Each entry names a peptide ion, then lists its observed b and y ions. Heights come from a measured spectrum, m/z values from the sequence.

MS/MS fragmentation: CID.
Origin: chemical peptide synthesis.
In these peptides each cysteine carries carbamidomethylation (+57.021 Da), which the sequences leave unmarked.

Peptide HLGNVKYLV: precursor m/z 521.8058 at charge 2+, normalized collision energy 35
463.266 <100> b8(2+),
792.461 <42> y7,
251.150 <34> b2,
649.378 <25> b6,
406.724 <20> b7(2+),
905.545 <10> y8,
812.441 <8> b7,
231.170 <7> y2,
422.215 <6> b4,
394.234 <4> y3,
925.525 <2> b8,
453.276 <2> y8(2+),
735.440 <2> y6,
621.397 <1> y5,
308.172 <1> b3,
325.193 <1> b6(2+),
396.734 <1> y7(2+),
368.224 <1> y6(2+),
261.145 <1> b5(2+),
522.329 <1> y4,
311.202 <1> y5(2+),
211.611 <1> b4(2+)

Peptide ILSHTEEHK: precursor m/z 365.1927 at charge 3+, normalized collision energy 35
434.201 <100> y7(2+),
490.743 <39> y8(2+),
227.175 <14> b2,
474.233 <10> b8(2+),
322.156 <2> y5(2+),
284.172 <2> y2,
390.685 <2> y6(2+),
643.305 <2> y5,
405.703 <1> b7(2+),
451.266 <1> b4,
147.113 <1> y1,
226.137 <1> b4(2+),
341.182 <1> b6(2+),
542.257 <1> y4,
413.214 <1> y3,
276.661 <1> b5(2+),
207.111 <1> y3(2+),
314.207 <1> b3,
810.399 <1> b7,
681.357 <1> b6,
780.363 <1> y6,
552.314 <1> b5,
142.589 <1> y2(2+)

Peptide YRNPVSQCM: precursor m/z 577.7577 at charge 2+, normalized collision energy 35
630.336 <100> b5,
503.232 <48> b8(2+),
525.180 <47> y4,
845.426 <47> b7,
310.089 <46> y2,
320.172 <31> b2,
717.368 <24> b6,
434.215 <18> b3,
835.344 <18> y7,
721.301 <18> y6,
496.226 <13> y8(2+),
438.148 <12> y3,
1005.457 <7> b8,
423.217 <5> b7(2+),
531.267 <4> b4,
991.445 <3> y8,
624.248 <2> y5,
359.188 <1> b6(2+),
266.137 <1> b4(2+)

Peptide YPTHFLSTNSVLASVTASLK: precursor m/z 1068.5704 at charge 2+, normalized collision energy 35
1377.758 <100> y14,
1490.842 <90> y15,
759.382 <76> b6,
889.535 <74> y9,
938.512 <72> y18(2+),
938.976 <72> b18(2+),
776.451 <61> y8,
705.414 <58> y7,
1360.690 <52> b12,
1290.726 <52> y13,
1637.911 <51> y16,
895.460 <50> b17(2+),
1189.679 <41> y12,
646.298 <41> b5,
519.314 <39> y5,
995.518 <35> b19(2+),
618.382 <34> y6,
947.462 <34> b8,
1431.727 <30> b13,
1075.636 <29> y11,
988.604 <27> y10,
1247.605 <25> b11,
846.414 <24> b7,
499.230 <24> b4,
987.039 <22> y19(2+),
809.417 <21> b15(2+),
716.367 <19> b13(2+),
1617.827 <17> b15,
418.266 <16> y4,
859.941 <16> b16(2+),
1774.970 <15> y17,
1148.537 <13> b10,
1789.912 <13> b17,
1876.017 <12> y18,
819.459 <12> y16(2+),
347.229 <12> y3,
689.383 <11> y14(2+),
574.772 <8> b10(2+),
1876.944 <8> b18,
1518.759 <7> b14,
595.343 <7> y12(2+),
1718.875 <6> b16,
538.322 <6> y11(2+),
1061.505 <6> b9,
645.867 <5> y13(2+),
362.171 <5> b3,
1990.028 <1> b19,
1973.070 <1> y19

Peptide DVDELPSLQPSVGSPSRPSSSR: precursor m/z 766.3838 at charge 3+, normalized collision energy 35
863.448 <100> y17(2+),
572.256 <14> b5,
919.990 <9> y18(2+),
1042.024 <8> y20(2+),
650.834 <7> y13(2+),
714.863 <5> y14(2+),
459.172 <5> b4,
997.484 <2> b9,
869.425 <2> b8,
984.511 <1> y19(2+),
814.921 <1> y16(2+),
509.257 <1> y10(2+),
330.130 <1> b3,
437.230 <1> y8(2+),
669.309 <1> b6,
480.746 <1> y9(2+),
771.405 <1> y15(2+),
1280.637 <1> b12,
873.454 <1> y8,
882.942 <1> b17(2+),
1337.658 <1> b13,
533.268 <1> y5,
974.984 <1> b19(2+),
960.486 <1> y9,
215.103 <1> b2,
1424.690 <1> b14,
345.188 <1> y6(2+),
931.468 <1> b18(2+),
262.151 <1> y2,
689.369 <1> y6,
1203.608 <1> y12,
1062.016 <1> b21(2+),
349.183 <1> y3

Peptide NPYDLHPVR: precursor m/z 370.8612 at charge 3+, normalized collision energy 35
498.767 <100> y8(2+),
450.240 <77> y7(2+),
311.195 <64> y5(2+),
490.193 <25> b4,
212.103 <9> b2,
175.119 <7> y1,
186.124 <6> y3(2+),
254.653 <4> y4(2+),
508.299 <2> y4,
603.277 <1> b5,
740.336 <1> b6,
274.187 <1> y2,
468.732 <1> b8(2+),
371.240 <1> y3,
375.166 <1> b3,
368.709 <1> y6(2+),
419.198 <1> b7(2+),
736.410 <1> y6,
621.383 <1> y5

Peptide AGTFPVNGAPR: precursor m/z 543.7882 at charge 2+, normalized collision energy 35
710.394 <100> y7,
429.235 <19> y8(2+),
355.701 <13> y7(2+),
377.182 <12> b4,
272.172 <8> y2,
514.273 <7> y5,
479.759 <6> y9(2+),
400.230 <6> y4,
857.463 <5> y8,
815.405 <4> b9,
613.342 <3> y6,
230.114 <3> b3,
687.346 <3> b7,
573.303 <3> b6,
508.270 <2> y10(2+),
343.209 <2> y3,
474.235 <1> b5,
744.367 <1> b8,
175.119 <1> y1,
958.510 <1> y9,
912.457 <1> b10,
1015.532 <1> y10,
307.174 <1> y6(2+),
257.640 <1> y5(2+)

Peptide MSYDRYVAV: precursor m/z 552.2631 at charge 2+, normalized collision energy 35
493.724 <100> b8(2+),
915.403 <68> b7,
986.440 <22> b8,
189.123 <19> y2,
458.205 <18> b7(2+),
885.446 <14> y7,
972.479 <8> y8,
451.255 <8> y4,
486.743 <7> y8(2+),
443.227 <7> y7(2+),
219.080 <5> b2,
816.334 <5> b6,
722.383 <3> y6,
497.170 <3> b4,
607.356 <3> y5,
653.271 <3> b5,
288.192 <2> y3,
304.182 <2> y5(2+),
327.139 <1> b5(2+),
382.143 <1> b3